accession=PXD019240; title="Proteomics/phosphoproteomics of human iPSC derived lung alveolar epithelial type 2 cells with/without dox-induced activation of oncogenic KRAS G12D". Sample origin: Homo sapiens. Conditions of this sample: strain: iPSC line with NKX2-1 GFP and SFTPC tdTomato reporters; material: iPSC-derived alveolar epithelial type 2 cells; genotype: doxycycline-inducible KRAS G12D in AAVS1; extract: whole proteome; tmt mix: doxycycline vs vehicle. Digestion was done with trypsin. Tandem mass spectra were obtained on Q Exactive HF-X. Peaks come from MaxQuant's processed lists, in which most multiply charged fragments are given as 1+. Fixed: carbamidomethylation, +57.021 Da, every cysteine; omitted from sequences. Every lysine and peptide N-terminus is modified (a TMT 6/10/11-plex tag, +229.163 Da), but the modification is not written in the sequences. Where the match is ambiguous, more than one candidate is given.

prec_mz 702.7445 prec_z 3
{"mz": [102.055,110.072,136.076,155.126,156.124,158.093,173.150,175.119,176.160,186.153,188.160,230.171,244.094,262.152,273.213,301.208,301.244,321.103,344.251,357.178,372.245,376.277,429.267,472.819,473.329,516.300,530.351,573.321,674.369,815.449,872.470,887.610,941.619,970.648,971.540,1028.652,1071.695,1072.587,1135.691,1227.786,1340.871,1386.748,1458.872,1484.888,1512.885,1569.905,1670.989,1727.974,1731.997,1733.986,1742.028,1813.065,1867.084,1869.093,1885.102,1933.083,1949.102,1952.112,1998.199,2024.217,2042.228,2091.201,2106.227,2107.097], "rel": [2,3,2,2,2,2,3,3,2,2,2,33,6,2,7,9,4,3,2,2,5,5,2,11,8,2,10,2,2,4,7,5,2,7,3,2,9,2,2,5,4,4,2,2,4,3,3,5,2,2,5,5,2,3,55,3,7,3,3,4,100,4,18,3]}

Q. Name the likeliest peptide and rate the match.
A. AAGSGELGVTM[Oxidation]KGPK
Probability: 99%

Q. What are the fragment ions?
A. immonium E 102.055 | whole tag 230.171 | a1 273.213 | b1 301.208 | a2 344.251 | b2 372.245 | y1 376.277 | b3 429.267 | y2 473.329 | b4 516.300 | y3 530.351 | b5 573.321 | b7 815.449 | b8 872.470 | y4 887.610 | y5-CH4SO 970.648 | b9 971.540 | y6-CH4SO 1071.695 | b10 1072.587 | y6 1135.691 | y8-CH4SO 1227.786 | y9-CH4SO 1340.871 | b12-CH4SO 1512.885 | b13-CH4SO 1569.905 | y13-CH4SO 1670.989 | y14-CH4SO 1742.028 | p 2106.227